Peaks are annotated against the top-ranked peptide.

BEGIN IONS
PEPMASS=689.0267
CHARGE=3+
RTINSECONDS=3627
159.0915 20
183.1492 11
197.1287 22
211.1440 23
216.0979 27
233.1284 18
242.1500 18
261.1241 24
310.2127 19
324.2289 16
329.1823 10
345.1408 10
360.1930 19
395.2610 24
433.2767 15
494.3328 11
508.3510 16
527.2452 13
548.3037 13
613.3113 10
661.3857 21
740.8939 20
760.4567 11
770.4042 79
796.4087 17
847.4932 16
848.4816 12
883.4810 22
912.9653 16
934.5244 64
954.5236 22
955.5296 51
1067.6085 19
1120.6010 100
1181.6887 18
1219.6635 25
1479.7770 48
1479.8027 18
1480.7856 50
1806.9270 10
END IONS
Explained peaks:
mz,ion
1120.6010,y10
934.5244,y9
1480.7856,y13 M+1
1479.7770,y13
1219.6635,y11
661.3857,y6
159.0915,Imm-W
360.1930,internal-PYV
242.1500,b3
796.4087,y14-NH3^2
847.4932,y8
433.2767,y4
548.3037,y5
760.4567,y7
329.1823,b4
345.1408,internal-SQE
Top hit: GAISQEPYVWSSVIDASKK
Estimated confidence: secure, 99%
Theoretical neutral mass: 2064.0528 Da
Error: +2.7 ppm
Share of listed intensity explained: 47%
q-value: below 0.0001
Organism: Sordaria macrospora
Residues the ladder does not order: G1-I3, Q5-E6, P7-Y8, A16-K19
Probable second peptide in the scan: VPLIAIPTEQAPK (2+), giving b2 197.1287, b3 310.2127, b5 494.3328, y7 770.4042, y9 954.5236, y10 1067.6085

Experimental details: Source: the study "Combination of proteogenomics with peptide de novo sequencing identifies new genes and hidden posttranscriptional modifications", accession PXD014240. The sample is from Sordaria macrospora. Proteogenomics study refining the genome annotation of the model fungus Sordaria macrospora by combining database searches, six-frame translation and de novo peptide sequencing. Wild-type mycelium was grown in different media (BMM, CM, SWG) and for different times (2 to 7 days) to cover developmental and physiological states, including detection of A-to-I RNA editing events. Sample conditions: strain: R19027 (wild type); genotype: wild type; genome: PRJNA391581; material: mycelium; time: 7 days; medium: BMM liquid medium; method: trypsin digestion, pH 8. Digestion was done with trypsin.